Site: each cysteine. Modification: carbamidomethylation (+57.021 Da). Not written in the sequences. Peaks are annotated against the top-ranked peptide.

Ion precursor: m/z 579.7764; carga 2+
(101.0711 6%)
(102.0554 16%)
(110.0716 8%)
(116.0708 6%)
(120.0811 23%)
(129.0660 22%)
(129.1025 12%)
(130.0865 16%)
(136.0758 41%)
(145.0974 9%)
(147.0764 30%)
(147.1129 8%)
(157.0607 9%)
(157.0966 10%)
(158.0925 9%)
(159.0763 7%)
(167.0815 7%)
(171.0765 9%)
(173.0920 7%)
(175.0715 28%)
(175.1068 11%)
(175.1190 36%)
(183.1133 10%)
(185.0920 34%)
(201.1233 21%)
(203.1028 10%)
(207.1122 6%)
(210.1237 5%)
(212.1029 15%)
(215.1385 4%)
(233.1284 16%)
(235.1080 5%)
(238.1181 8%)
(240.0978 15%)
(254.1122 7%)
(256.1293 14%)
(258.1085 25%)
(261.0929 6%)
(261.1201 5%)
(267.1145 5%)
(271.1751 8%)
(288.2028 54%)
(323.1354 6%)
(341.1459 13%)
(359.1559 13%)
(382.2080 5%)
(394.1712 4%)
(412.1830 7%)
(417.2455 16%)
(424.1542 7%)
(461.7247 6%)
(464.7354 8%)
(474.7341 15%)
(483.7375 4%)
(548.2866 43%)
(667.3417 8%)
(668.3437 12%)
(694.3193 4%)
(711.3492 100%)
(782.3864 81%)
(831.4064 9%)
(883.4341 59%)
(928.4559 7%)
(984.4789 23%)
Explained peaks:
immonium E: 102.0554
immonium Y: 136.0758
int TA-28: 145.0974
a2: 147.0764
b2-18: 157.0607
y1-17: 158.0925
int TA: 173.0920
b2: 175.0715
int TT-28: 175.1068
y1: 175.1190
int TT-18: 185.0920
int TT: 203.1028
int AY-28: 207.1122
int AY: 235.1080
b3-18: 258.1085
y2-17: 271.1751
y2: 288.2028
b4-18: 359.1559
y3: 417.2455
int YME: 424.1542
y8-18^2+: 483.7375
y4: 548.2866
y5-17: 694.3193
y5: 711.3492
y6: 782.3864
y7: 883.4341
y8: 984.4789
Peptide candidates:
  SSTTAYMELR	secure
Modifications: none
Chemical formula: C48H79N13O18S
Mass error: -0.4 ppm
Explained intensity: 65%
Bonds covered: 8 of 9
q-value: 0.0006
Precursor neutral mass: 1157.538 Da
Stretches of unproven order: none

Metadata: Proteins were subjected to digestion with trypsin. Run on Q Exactive HF, fragmented with HCD.